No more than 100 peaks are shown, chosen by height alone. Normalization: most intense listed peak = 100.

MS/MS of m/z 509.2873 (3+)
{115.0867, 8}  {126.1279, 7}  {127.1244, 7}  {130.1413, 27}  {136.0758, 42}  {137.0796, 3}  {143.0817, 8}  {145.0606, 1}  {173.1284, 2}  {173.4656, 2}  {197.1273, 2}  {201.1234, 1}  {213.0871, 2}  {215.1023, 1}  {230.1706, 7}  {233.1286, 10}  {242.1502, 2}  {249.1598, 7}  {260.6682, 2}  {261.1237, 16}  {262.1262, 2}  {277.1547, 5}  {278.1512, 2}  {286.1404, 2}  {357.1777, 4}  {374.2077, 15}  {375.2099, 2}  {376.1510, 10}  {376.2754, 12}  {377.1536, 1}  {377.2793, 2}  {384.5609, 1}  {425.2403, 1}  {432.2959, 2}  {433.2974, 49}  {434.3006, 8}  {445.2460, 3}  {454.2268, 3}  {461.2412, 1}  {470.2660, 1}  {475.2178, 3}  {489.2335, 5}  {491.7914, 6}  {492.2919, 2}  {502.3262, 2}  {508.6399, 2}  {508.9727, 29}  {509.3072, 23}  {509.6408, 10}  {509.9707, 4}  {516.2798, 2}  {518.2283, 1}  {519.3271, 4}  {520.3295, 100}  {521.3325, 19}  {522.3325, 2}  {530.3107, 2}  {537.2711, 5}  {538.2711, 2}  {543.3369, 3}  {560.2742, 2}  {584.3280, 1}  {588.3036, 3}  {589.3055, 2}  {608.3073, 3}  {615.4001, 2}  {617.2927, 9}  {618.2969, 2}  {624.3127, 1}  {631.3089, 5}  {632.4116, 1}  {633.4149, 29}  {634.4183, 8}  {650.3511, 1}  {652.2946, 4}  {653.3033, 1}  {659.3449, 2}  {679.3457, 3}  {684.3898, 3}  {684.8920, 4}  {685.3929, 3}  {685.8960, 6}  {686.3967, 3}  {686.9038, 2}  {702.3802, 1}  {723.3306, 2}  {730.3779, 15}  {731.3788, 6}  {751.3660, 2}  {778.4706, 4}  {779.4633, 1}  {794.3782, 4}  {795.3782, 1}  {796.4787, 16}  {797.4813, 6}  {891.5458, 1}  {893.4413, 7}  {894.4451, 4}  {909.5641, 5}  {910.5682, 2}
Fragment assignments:
376.2754	y1
433.2974	y2
520.3295	y3
260.6682	y3++
633.4149	y4
796.4787	y5
909.5641	y6
143.0817	b2
242.1502	b3
357.1777	b4
454.2268	b5
617.2927	b6
730.3779	b7
893.4413	b8
615.4001	y4-H2O
778.4706	y5-H2O
891.5458	y6-H2O
115.0867	a2
702.3802	a7
145.0606	internal SG
173.1284	internal LS-CO
201.1234	internal LS
213.0871	internal DP
215.1023	internal VD
233.1286	internal PY-CO
249.1598	internal YL-CO
261.1237	internal PY
277.1547	internal YL
286.1404	internal AVD
374.2077	internal PYL
376.1510	internal DPY
475.2178	internal VDPY
489.2335	internal DPYL
537.2711	internal PYLY
650.3511	internal PYLYL
136.0758	imm Y
230.1706	tag ion
126.1279	reporter
127.1244	reporter
130.1413	reporter
137.0796	imm Y isotope
262.1262	internal PY isotope
375.2099	internal PYL isotope
377.1536	internal DPY isotope
377.2793	y1 isotope
434.3006	y2 isotope
521.3325	y3 isotope
522.3325	y3 2nd isotope
538.2711	internal PYLY isotope
618.2969	b6 isotope
634.4183	y4 isotope
731.3788	b7 isotope
797.4813	y5 isotope
894.4451	b8 isotope
910.5682	y6 isotope
Putative IDs:
1. AAVDPYLYLSGK(+229.16) | confident, 99%
Formula: C69[13C]4H113N14[15N]O20
Theoretical neutral mass: 1524.8391 Da
Error: +0.6 ppm
Matched intensity: 76%
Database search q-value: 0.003
Residues whose order the peaks leave open: none

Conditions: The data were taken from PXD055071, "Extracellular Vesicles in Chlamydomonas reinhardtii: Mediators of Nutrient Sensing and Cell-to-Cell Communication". The analysed material came from Chlamydomonas reinhardtii. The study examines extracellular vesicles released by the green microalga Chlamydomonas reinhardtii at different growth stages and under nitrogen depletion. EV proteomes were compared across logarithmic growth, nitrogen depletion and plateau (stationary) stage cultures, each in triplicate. Experimental condition: material: extracellular vesicles from culture medium. Digest: trypsin. Run on Orbitrap Fusion, fragmented with HCD.